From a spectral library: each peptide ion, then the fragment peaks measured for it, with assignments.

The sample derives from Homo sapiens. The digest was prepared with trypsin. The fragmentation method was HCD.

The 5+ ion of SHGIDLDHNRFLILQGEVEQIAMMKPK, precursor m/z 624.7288
110.07 13 imm(H)
120.08 33 imm(F)
129.07 20
129.10 79 y(1)-H2O
147.11 12 y(1)
187.07 15 GE internal
200.10 16
225.10 44 b(2)
229.12 17 ID internal
240.10 16
244.17 42 y(2)
260.14 27 MK internal
315.13 9 QGE internal
353.19 8 y(6)++
372.26 17 y(3)
458.24 8
469.24 17 b(12)+++
503.30 26 y(4)
506.93 15 b(13)+++
510.23 10 b(5)
544.63 11 b(14)+++
587.31 23 b(15)+++
606.32 27 b(16)+++
634.34 49 y(5)
640.34 20
649.33 54 b(17)+++
703.35 62 b(12)++
705.38 100 y(6)
759.89 69 b(13)++
816.44 41 b(14)++
818.46 28 y(7)
861.45 11
880.47 30 b(15)++
908.98 23 b(16)++
946.52 12 y(8)
973.50 86 b(17)++
1023.03 18 b(18)++
1026.50 11
1087.55 19 b(19)++
1151.59 7 b(20)++
Probability correct: 99%

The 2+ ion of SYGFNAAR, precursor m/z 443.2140
110.07 7
120.08 9 imm(F)
129.10 9
136.08 26 imm(Y)
175.12 14 y(1)
178.09 10
205.10 2 GF internal
223.11 100 a(2)
227.10 5
246.16 3 y(2)
251.10 8 b(2)
308.12 4 b(3)
317.19 4 y(3)
319.14 3 GFN internal
329.67 3
330.17 4
390.18 3 GFNA internal
404.69 1
414.21 6 y(4)-NH3
416.19 1
420.23 1
431.24 12 y(4)
503.29 3
506.26 2
521.27 2
524.27 2
527.29 3
578.30 12 y(5)
604.34 3
618.30 4 y(6)-NH3
635.33 94 y(6)
640.38 2
691.37 5
788.44 1
798.39 3 y(7)
804.45 2
Probability correct: 99%

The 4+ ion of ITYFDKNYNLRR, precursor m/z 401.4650
110.07 7
120.08 22 imm(F)
129.10 23
136.08 43 imm(Y)
175.12 22 y(1)
187.14 7 a(2)
215.14 4 b(2)
219.11 3
237.12 67 TY-CO internal
265.12 7 TY internal
283.14 8
321.85 1 y(7)+++
360.20 1 y(8)+++
361.21 2 y(5)++
363.55 1
365.70 2
392.72 2
409.22 10 y(9)+++
463.57 12 y(10)+++
482.28 62 y(7)++
509.21 13
531.28 7 y(8)-NH3++
539.79 41 y(8)++
577.31 4
595.36 9
604.81 11 y(9)-NH3++
613.32 100 y(9)++
694.86 15 y(10)++
704.38 3 y(5)-NH3
721.41 1 y(5)
775.42 1
807.45 1
818.42 5 y(6)-NH3
835.45 1 y(6)
904.46 2
922.47 1
1051.53 2
1061.55 1 y(8)-NH3
1069.54 3
Probability correct: 99%